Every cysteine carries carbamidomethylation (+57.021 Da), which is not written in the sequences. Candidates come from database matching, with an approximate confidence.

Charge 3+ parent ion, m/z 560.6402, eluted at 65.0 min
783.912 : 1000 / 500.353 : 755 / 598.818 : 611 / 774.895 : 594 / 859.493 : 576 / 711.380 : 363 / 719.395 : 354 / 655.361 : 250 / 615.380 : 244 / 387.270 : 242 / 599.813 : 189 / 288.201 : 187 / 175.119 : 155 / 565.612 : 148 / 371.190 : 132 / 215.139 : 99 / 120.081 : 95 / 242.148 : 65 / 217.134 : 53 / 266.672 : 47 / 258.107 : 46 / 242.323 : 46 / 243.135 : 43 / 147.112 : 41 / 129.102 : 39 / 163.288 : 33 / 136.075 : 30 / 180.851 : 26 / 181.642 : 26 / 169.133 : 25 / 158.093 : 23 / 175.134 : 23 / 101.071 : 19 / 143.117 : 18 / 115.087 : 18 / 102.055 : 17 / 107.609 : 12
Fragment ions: none made
Best candidate: unassigned
Precursor neutral mass: 1678.899 Da

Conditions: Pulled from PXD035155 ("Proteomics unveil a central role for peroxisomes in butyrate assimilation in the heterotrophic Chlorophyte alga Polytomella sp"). Sample organism: Polytomella sp. SAG 198.80. Conditions of this sample: strain: SAG 198.80; material: cells; medium: HBP medium with butyrate (1 gC/L); time: exponential growth phase. Digestion: trypsin. The mass spectrometer was Q Exactive HF.